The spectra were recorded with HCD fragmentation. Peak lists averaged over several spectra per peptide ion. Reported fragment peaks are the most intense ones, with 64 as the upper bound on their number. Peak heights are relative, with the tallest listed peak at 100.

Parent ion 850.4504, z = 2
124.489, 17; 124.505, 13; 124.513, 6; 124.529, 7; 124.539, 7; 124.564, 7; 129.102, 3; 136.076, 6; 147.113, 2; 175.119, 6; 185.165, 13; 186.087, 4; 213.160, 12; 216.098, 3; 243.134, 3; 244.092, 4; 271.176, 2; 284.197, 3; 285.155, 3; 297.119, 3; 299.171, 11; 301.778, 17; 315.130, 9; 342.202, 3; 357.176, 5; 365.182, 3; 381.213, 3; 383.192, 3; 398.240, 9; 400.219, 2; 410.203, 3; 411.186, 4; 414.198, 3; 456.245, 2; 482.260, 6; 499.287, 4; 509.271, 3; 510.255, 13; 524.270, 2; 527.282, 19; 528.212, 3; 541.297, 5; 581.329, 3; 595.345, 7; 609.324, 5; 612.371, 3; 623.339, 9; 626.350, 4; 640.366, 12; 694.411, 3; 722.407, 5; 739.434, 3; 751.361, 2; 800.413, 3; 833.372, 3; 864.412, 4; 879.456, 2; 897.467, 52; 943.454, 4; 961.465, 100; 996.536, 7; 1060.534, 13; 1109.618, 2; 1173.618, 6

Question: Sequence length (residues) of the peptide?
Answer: 16 amino acid residues.

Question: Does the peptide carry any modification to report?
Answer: Yes, the peptide carries oxidation on M10.

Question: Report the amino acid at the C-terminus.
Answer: The residue is lysine (K).

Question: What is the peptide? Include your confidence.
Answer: VLENALVPPM(+15.99)GESTVK, 99%

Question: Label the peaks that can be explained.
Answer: 129.102: y1-H2O, 147.113: y1, 185.165: a2, 186.087: internal NA, 213.160: b2, 216.098: internal EN-CO, 243.134: internal LE, 244.092: internal EN, 284.197: internal ALV, 297.119: internal ENA-H2O, 299.171: internal NAL, 315.130: internal ENA, 342.202: b3, 357.176: internal LEN, 398.240: internal NALV, 456.245: b4, 499.287: a5, 509.271: b5-H2O, 510.255: b5-NH3, 527.282: b5, 528.212: internal PPM(+15.99)GE, 612.371: a6, 623.339: b6-NH3, 640.366: b6, 722.407: b7-NH3, 739.434: b7, 800.413: y8-CH4SO, 864.412: y8, 897.467: y9-CH4SO, 943.454: y9-H2O, 961.465: y9, 996.536: y10-CH4SO, 1060.534: y10, 1109.618: y11-CH4SO, 1173.618: y11

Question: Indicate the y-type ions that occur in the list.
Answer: y1, y8, y9, y10 and y11.

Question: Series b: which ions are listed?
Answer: b2, b3, b4, b5, b6 and b7.

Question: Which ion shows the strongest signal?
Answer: m/z 961.465 is due to y9, that is, the last 9 residues (PPMGESTVK), charge 1+.